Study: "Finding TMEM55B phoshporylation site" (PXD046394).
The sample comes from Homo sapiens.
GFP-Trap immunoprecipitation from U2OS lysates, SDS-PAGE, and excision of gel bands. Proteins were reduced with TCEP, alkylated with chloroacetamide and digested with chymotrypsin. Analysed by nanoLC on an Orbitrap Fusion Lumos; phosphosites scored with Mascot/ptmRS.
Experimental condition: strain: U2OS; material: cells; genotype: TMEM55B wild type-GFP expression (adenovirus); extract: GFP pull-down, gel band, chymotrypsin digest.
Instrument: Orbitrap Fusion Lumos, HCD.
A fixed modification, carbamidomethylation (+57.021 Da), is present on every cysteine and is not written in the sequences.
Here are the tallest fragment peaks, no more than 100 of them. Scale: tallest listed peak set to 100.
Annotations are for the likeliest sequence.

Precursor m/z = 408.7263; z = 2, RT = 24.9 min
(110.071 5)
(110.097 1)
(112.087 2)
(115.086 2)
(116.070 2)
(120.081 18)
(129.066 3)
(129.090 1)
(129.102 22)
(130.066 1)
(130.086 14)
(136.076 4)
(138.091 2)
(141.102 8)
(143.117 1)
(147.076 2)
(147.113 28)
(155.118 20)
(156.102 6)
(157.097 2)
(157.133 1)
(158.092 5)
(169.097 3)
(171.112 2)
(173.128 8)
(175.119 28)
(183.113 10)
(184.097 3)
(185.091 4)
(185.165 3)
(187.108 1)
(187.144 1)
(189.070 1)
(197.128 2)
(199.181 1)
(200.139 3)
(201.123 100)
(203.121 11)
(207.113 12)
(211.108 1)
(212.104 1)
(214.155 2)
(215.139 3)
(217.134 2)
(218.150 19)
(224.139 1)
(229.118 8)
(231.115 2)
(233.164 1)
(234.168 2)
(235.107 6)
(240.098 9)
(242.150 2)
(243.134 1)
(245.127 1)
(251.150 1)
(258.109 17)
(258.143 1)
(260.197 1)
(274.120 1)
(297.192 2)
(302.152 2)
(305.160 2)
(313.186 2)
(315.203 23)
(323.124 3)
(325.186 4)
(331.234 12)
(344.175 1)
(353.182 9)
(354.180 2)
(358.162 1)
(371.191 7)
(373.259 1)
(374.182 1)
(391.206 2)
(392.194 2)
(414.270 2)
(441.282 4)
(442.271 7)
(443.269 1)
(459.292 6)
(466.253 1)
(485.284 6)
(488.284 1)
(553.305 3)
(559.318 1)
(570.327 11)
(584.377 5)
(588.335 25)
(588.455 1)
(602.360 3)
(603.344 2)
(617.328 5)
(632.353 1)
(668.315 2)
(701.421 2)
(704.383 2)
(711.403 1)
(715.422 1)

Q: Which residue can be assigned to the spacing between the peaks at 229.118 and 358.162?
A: gap=129.044; residue=glutamate (E); residue mass=129.043

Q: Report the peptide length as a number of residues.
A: The peptide has 7 residues.

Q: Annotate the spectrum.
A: 129.102 y1-H2O+; 130.086 y1-NH3+; 147.113 y1+; 200.139 y2-H2O+; 201.123 a2+; 211.108 b2-H2O+; 218.150 y2+; 229.118 b2+; 313.186 internal-QLA; 331.234 y3+; 353.182 internal-LEQ-H2O; 358.162 b3+; 371.191 internal-LEQ; 441.282 y4-H2O+; 459.292 y4+; 570.327 y5-H2O+; 588.335 y5+; 701.421 y6+

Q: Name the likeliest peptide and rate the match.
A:
1) DLEQLAK (confidence 0.98)
Likely co-fragmented peptide: VMGLVPAK, 2+, precursor 407.75. Ions: 231.115 b2+; 315.203 y3+; 414.270 y4+; 584.377 y6+; 715.422 y7+